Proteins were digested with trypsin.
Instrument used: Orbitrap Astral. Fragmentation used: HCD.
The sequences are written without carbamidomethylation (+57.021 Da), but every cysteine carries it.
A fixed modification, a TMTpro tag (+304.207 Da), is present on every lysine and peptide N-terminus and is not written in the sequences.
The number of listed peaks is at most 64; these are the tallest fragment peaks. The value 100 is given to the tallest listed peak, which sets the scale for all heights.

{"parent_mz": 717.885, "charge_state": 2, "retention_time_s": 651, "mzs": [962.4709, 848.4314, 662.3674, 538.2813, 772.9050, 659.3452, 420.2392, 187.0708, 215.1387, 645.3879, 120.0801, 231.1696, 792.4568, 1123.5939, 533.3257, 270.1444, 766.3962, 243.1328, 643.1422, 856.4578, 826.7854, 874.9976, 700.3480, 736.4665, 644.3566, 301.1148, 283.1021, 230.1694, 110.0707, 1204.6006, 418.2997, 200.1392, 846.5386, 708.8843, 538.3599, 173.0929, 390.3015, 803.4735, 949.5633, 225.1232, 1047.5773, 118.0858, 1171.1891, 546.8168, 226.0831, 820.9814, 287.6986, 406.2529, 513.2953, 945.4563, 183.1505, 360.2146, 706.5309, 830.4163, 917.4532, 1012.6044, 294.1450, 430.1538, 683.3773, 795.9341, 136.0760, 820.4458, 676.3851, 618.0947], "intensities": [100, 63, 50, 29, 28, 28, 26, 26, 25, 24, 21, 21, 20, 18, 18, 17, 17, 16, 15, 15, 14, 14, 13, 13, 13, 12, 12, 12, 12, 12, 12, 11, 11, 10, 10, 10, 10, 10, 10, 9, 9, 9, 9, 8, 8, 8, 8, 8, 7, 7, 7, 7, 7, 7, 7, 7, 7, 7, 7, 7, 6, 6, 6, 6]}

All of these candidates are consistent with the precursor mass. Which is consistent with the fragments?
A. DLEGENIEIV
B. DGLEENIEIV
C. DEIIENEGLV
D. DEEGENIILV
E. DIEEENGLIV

The answer is A. b and y ions with a match: 9 for A, 7 for B, 5 for C, 4 for D and 7 for E.

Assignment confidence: almost certain
What each peak is: 118.0858 -> y1, 231.1696 -> y2, 283.1021 -> internal GEN-H2O, 301.1148 -> internal GEN, 360.2146 -> y3, 420.2392 -> b1, 430.1538 -> internal EGEN, 533.3257 -> b2, 644.3566 -> b3-H2O, 662.3674 -> b3, 708.8843 -> prec-H2O^2, 830.4163 -> b5-H2O, 848.4314 -> b5, 945.4563 -> b6-NH3, 962.4709 -> b6, 1204.6006 -> b8